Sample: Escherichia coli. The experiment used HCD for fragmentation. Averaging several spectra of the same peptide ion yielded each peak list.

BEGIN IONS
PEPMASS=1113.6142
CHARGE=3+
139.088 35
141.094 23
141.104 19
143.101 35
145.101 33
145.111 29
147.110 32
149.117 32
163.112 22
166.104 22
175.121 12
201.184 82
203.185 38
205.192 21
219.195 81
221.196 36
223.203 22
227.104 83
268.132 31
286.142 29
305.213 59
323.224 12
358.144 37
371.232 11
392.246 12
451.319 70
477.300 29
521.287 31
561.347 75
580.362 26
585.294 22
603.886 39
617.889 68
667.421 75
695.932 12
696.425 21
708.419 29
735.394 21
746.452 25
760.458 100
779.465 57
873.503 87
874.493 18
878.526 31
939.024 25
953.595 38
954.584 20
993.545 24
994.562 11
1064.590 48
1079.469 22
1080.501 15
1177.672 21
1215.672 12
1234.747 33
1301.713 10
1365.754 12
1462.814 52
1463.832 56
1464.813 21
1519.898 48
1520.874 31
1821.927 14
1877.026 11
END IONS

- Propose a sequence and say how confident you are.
  (itraq8)-SEK(itraq8)PAIVGEPEMPSTIADVAQEK(itraq8) (prob. 0.99)

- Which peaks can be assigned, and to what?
  760.458 = b9^2; 873.503 = b11^2; 227.104 = int(EP); 561.347 = b5^2; 667.421 = b7^2; 451.319 = y1; 617.889 = b6^2; 305.213 = intact tag; 779.465 = y4; 1463.832 = y11 iso1; 1462.814 = y11; 1064.590 = y7; 1519.898 = b9; 953.595 = b3; 358.144 = int(PEM); 1234.747 = b6; 521.287 = b2; 268.132 = int(VGE-H2O); 878.526 = y5; 477.300 = b3^2; 708.419 = y3; 286.142 = int(VGE); 580.362 = y2; 939.024 = b12^2; 993.545 = y6; 585.294 = int(PSTIAD); 1177.672 = y8; 1464.813 = y11 iso2; 954.584 = b3 iso1; 392.246 = b1; 695.932 = b8^2; 1365.754 = y10; 994.562 = y6 iso1; 1877.026 = b12

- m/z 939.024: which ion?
  m/z 939.024 represents b12^2, namely the first 12 residues (SEKPAIVGEPEM), charge 2+.

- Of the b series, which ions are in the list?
  b1, b2, b3, b5, b6, b7, b8, b9, b11 and b12.